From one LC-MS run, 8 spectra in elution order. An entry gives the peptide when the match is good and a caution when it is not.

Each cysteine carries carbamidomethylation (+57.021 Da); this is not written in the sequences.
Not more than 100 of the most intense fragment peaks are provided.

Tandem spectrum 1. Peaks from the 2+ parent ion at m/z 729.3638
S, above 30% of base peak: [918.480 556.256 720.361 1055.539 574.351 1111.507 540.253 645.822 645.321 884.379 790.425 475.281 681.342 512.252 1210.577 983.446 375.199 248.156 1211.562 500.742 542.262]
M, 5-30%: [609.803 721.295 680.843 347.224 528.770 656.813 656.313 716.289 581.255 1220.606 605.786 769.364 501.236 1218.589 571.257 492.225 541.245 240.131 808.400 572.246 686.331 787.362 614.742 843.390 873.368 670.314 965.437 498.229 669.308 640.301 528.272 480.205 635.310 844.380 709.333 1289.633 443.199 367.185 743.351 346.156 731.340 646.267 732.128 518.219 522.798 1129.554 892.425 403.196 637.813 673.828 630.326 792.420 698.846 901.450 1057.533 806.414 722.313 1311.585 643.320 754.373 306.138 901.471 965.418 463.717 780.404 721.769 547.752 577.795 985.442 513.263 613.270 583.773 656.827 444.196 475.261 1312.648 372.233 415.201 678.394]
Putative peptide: PAAYHQTDVQVTK
Confidence in the match: confident
Explained intensity: 62%; Measured neutral mass: 1456.713 Da
Fragment assignments:
240.13	b3
248.16	y2
347.22	y3
375.20	a4
403.20	b4
443.20	internal AAYH
475.28	y4
492.23	b9++
512.25	a5
528.27	y9++
540.25	b5
547.75	b10-NH3++
556.26	b10++
574.35	y5
605.79	b11++
609.80	y10++
645.32	y11++
645.82	y11++ isotope
656.31	b12++
656.81	b12++ isotope
680.84	y12++
681.34	y12++ isotope
720.36	precursor-H2O++
769.36	b7
790.43	y7
884.38	b8
901.47	y8-NH3
918.48	y8
965.44	b9-H2O
983.45	b9
1055.54	y9
1111.51	b10
1210.58	b11
1218.59	y10
1289.63	y11

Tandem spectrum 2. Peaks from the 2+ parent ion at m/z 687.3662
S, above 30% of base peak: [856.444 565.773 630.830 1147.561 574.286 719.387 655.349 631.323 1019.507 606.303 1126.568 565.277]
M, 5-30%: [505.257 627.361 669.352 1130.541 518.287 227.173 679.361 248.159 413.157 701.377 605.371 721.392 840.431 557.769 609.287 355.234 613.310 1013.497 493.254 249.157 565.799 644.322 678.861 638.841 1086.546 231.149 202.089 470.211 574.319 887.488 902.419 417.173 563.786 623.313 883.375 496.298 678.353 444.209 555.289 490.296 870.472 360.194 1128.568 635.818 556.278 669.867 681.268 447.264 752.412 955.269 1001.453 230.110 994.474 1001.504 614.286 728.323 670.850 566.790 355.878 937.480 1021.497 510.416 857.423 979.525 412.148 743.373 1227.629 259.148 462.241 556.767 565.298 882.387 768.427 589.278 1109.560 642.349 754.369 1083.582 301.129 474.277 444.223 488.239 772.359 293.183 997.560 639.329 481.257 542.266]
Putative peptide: LIQYHLTQQ(+0.98)TK
Confidence in the match: probable
Explained intensity: 55%; Measured neutral mass: 1372.718 Da
Fragment assignments:
227.17	b2
230.11	internal TQ
248.16	y2
301.13	internal YH
355.23	b3
360.19	y6++
488.24	y4-NH3
490.30	a4
505.26	y4
518.29	b4
542.27	internal IQYH
555.29	b9-NH3++
563.79	b9++
565.28	y9-H2O++
565.77	y9-NH3++
574.29	y9++
589.28	y5-NH3
606.30	y5
630.83	y10++
655.35	b5
678.35	precursor-H2O++
678.86	precursor-NH3++
679.36	precursor-NH3++ isotope
701.38	y6-H2O
719.39	y6
768.43	b6
856.44	y7
979.53	b8-H2O
1001.50	y8-H2O
1019.51	y8
1109.56	b9-NH3
1126.57	b9
1130.54	y9-NH3
1147.56	y9
1227.63	b10

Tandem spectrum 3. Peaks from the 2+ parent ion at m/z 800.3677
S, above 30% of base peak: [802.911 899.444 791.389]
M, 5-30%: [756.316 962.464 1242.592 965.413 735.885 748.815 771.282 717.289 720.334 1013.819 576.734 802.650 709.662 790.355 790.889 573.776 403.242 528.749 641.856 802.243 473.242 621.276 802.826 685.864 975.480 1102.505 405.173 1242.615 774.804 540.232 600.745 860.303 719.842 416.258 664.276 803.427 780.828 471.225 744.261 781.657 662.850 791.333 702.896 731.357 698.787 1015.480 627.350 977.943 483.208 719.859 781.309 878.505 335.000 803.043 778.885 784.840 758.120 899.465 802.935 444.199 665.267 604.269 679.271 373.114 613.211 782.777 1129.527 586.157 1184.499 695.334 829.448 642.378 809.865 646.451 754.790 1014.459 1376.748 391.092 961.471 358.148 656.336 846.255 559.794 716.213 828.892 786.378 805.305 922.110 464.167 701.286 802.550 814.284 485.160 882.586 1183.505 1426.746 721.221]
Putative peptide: YGHLDDPAGQEIER
Confidence in the match: possible
Measured neutral mass: 1598.721 Da
Fragment assignments:
358.15	b3
656.34	y5-H2O
701.29	b6
731.36	y6
899.47	y8
1129.53	y10
1183.51	b11
1242.59	y11

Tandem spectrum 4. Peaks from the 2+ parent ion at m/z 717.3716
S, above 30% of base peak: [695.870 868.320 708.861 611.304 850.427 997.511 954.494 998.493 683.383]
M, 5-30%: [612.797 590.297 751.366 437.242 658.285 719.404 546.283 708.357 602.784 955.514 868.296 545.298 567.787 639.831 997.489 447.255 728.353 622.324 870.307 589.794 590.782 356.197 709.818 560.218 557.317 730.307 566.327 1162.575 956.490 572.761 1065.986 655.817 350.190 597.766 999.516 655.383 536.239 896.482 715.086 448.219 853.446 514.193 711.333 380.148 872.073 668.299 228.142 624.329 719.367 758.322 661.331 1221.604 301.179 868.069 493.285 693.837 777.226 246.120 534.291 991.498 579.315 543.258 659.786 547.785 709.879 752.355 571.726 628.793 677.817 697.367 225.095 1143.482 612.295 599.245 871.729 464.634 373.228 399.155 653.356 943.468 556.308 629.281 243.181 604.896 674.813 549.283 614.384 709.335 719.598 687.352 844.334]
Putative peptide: LVSHFVEEFK(+43.01)R
Confidence in the match: probable
Explained intensity: 24%; Measured neutral mass: 1432.729 Da
Fragment assignments:
437.24	b4
448.22	internal EFK(+43.01)
493.29	y3
567.79	y8++
602.78	y9-NH3++
611.30	y9++
622.32	y4
683.38	b6
708.36	precursor-H2O++
708.86	precursor-NH3++
751.37	y5
850.43	y6
997.51	y7
1221.60	y9

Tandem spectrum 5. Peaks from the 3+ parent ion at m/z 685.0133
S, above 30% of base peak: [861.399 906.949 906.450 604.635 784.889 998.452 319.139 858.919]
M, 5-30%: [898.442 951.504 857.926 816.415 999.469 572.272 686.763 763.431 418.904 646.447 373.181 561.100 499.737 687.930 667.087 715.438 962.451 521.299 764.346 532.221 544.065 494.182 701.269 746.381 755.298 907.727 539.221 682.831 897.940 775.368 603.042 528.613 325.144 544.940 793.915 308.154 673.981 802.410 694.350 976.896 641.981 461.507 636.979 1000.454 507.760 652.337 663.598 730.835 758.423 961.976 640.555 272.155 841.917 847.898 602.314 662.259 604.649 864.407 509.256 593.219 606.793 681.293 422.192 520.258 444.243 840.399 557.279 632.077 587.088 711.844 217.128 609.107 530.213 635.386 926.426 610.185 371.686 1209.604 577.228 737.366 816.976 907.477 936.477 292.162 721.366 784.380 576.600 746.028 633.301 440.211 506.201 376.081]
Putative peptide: IQPFQNLTLHPASSSLHY
Confidence in the match: probable
Explained intensity: 34%; Measured neutral mass: 2052.018 Da
Fragment assignments:
319.14	y2
373.18	internal QPF
422.19	y8-H2O++
499.74	y9++
604.64	y16+++
606.79	y11++
711.84	y13-NH3++
764.35	y7
775.37	y14-H2O++
784.38	y14++
802.41	b15-H2O++
857.93	y15++
861.40	y8
897.94	y16-NH3++
906.45	y16++
906.95	y16++ isotope
936.48	b17++
961.98	y17-NH3++
998.45	y9

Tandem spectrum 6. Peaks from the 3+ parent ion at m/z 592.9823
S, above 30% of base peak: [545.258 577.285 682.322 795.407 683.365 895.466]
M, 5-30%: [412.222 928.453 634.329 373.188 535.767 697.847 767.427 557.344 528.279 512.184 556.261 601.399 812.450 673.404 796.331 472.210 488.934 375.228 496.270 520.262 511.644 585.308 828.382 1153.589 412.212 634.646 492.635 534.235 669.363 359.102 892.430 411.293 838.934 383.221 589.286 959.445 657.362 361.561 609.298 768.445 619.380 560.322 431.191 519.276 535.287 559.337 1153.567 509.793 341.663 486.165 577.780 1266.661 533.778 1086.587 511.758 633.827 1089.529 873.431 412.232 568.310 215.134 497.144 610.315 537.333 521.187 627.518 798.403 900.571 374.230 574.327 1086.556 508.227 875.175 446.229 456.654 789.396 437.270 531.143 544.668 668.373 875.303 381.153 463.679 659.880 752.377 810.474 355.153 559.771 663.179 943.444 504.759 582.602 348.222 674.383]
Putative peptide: VDPVVIMQVIHPDGTR isolated at M+1
Confidence in the match: probable
Explained intensity: 29%; Measured neutral mass: 1775.925 Da (M+1 peak)
Fragment assignments:
341.66	y6++
373.19	internal IMQ
431.19	y4-NH3
488.93	y13+++
511.76	y9++
545.26	y5
577.29	y10++
633.83	y11++
634.33	y11++ isotope
668.37	internal PVVIMQ
682.32	y6
683.37	y12++
795.41	y7
838.93	y15++
1153.59	y10
1266.66	y11

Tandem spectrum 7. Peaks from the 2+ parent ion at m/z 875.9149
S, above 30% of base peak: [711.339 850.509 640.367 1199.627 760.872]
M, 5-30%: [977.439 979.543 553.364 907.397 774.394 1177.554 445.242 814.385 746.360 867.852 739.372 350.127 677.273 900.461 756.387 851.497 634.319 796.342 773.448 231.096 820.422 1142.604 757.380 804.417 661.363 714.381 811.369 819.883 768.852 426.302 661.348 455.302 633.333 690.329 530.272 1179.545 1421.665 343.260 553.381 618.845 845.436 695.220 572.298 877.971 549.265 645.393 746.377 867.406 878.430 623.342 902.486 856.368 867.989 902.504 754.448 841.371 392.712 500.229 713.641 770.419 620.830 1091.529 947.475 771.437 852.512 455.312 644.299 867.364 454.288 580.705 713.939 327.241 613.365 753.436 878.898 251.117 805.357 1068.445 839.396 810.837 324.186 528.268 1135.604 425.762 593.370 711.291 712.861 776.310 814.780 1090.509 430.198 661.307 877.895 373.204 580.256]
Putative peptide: TEVPFSIATDNLQCR
Confidence in the match: confident
Explained intensity: 24%; Measured neutral mass: 1749.815 Da
Fragment assignments:
231.10	b2
373.20	internal SIAT
445.24	internal PFSI
661.31	b6
690.33	y5
711.34	y12++
756.39	b7-H2O
760.87	y13++
774.39	b7
805.36	y6
845.44	b8
867.41	precursor-NH3++
977.44	y8
1177.55	y10
1421.67	y12

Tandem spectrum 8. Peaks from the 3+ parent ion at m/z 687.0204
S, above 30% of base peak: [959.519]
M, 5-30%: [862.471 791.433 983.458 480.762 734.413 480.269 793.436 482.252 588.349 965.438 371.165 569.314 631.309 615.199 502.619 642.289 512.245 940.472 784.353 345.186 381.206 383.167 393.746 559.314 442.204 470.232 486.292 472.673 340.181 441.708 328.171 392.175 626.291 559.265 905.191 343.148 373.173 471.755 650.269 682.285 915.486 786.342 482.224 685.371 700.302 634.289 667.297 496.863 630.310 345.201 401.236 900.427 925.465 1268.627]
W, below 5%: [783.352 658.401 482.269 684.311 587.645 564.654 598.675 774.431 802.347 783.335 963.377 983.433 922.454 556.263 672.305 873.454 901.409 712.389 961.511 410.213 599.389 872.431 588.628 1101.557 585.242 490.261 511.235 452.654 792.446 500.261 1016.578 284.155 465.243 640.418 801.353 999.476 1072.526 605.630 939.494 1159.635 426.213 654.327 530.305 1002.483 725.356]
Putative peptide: PSWMPTTVTVPAGFTLPTR
Confidence in the match: probable
Explained intensity: 36%; Measured neutral mass: 2058.039 Da
Fragment assignments:
371.17	b3
401.24	internal TVTV
471.76	y9-NH3++
480.27	y9++
486.29	y4
682.29	b6-H2O
700.30	b6
734.41	y6
783.35	b7-H2O
791.43	y7
801.35	b7
862.47	y8
872.43	a8
900.43	b8
959.52	y9
983.46	b9-H2O
1159.64	y11
1268.63	b12

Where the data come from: Proteins were proteolysed with trypsin. The mass spectrometer used for acquisition was timsTOF Pro.